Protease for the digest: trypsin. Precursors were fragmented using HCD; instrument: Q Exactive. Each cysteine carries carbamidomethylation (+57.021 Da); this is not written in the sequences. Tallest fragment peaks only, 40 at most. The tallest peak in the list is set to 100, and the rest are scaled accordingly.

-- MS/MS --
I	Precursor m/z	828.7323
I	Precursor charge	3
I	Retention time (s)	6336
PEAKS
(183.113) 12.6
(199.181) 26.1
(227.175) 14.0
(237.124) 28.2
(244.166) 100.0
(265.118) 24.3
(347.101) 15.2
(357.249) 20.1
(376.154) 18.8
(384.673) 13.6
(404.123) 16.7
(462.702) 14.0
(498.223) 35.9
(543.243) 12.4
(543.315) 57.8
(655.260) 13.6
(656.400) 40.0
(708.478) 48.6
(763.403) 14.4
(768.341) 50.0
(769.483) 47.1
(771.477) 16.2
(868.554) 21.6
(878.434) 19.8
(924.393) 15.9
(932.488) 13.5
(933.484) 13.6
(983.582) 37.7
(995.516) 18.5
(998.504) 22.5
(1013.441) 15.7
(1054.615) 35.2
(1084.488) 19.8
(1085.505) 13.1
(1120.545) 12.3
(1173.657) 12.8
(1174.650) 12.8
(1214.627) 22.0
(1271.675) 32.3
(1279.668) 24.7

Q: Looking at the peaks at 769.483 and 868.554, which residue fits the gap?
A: Here the gap is 99.071, a match for valine (V) with its residue mass of 99.068.

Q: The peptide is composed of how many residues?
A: 24 residues in total.

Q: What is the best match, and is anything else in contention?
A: FAAM[Oxidation]M[Oxidation]ALSSAAEGCADVLIGEIPK
Confidence: confident, 99%
Alternatives: -

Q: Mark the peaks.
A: 199.181 int LI-CO, 227.175 int LI, 244.166 y2+, 347.101 int EGC, 357.249 y3+, 404.123 int GCAD, 543.315 y5+, 655.260 b6+, 656.400 y6+, 768.341 b7+, 769.483 y7+, 868.554 y8+, 924.393 b9-H2O+, 983.582 y9+, 1013.441 b10+, 1054.615 y10+, 1084.488 b11+, 1271.675 y12+

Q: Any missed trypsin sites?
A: No missed cleavages.

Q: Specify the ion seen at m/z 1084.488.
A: m/z 1084.488 corresponds to b11+, i.e. the first 11 residues (FAAMMALSSAA), charge 1+.